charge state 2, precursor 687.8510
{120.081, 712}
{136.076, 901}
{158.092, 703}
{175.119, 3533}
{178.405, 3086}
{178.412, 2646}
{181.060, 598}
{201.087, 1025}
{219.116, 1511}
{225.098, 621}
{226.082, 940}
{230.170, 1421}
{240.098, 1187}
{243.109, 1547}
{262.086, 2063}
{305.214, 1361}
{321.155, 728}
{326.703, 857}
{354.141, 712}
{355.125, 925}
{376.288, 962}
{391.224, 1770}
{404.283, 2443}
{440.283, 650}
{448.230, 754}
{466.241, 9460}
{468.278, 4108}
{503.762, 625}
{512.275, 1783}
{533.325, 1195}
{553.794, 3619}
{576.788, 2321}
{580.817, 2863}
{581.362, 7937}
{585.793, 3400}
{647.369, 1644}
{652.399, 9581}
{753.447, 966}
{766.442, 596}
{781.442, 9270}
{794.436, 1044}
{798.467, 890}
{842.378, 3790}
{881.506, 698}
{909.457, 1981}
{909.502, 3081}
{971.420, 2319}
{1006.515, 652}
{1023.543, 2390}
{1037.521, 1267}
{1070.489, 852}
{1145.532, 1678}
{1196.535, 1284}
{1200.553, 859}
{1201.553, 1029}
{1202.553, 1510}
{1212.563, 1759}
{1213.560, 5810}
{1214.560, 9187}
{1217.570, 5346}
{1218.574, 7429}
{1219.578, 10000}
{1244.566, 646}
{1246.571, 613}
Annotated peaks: y1 175.119; y3 466.241; y7 842.378; y8 971.420; b1 404.283; b2 533.325; b4 647.369; b5 794.436; b6 909.457; b7 1037.521; y1-NH3 158.092; y2-NH3 321.155; y3-H2O 448.230; a1 376.288; a5 766.442; imm. F 120.081; imm. Y 136.076; cleaved tag 305.214
Top candidate: [TMTpro]-VEGGFDQYR
Certainty: 99%
Modified residues: a TMTpro tag on the N-terminus | Molecular formula: C55[13C]7H92N14[15N]2O19 | Matched intensity: 22% | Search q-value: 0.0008 | From protein: ATP-binding cassette sub-family F member 3 (ABCF3, Q9NUQ8) | Residues: 688-696 | Precursor neutral mass: 1373.687 Da | Order not shown by the fragments: none

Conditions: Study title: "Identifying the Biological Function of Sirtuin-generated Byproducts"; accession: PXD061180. Biological source: Homo sapiens. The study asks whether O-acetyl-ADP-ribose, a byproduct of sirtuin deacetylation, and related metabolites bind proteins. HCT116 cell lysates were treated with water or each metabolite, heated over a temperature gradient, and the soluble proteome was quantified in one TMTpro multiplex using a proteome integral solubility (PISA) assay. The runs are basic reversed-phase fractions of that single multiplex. Sample conditions: strain: HCT116; material: cell lysate; extract: soluble fraction after 48-58 °C heat gradient; multiplexed treatments: water control, O-acetyl-ADP-ribose, ADP-ribose, nicotinamide, NAD, AMP (1 mM each). Digestion enzyme: trypsin. Run on Orbitrap Fusion Lumos, fragmented with HCD.